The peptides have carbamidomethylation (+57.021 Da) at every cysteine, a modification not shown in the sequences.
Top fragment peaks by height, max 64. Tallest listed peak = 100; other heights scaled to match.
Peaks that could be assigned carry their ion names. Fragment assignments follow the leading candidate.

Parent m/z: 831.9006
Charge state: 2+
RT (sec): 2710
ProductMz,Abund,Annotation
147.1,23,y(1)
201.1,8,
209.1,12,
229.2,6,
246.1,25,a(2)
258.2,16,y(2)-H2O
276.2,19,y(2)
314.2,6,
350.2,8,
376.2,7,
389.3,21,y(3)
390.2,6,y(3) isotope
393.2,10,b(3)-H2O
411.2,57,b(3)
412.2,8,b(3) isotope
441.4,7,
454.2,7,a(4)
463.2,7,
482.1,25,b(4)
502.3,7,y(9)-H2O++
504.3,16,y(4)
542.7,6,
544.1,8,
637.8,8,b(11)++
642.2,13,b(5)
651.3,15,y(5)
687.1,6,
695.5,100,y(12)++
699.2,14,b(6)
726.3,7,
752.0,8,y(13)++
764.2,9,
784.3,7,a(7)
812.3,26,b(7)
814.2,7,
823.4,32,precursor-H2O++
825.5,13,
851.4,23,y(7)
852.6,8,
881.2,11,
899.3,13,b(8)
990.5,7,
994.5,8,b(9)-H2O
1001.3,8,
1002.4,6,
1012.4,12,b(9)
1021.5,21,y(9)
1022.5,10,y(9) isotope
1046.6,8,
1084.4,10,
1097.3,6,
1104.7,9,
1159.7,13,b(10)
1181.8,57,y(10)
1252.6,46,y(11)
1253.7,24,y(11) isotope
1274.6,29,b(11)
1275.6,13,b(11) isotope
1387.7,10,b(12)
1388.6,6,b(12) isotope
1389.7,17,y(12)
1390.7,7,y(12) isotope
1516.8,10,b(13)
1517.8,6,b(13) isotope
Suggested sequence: CLHACGISLFDLEK
How sure: 99%
Precursor mass error: -2.3 ppm | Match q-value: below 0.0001 | Organism: Homo sapiens | Order not shown by the fragments: none

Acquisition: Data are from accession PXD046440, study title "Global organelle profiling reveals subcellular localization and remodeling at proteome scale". Organisms in this study: Homo sapiens and Human coronavirus OC43. Sample details: strain: HEK293; material: cells. Digestion protease: trypsin. MS2 spectra: HCD, acquired on Orbitrap Fusion Lumos. The fragment scans are low resolution (about ±0.5 m/z).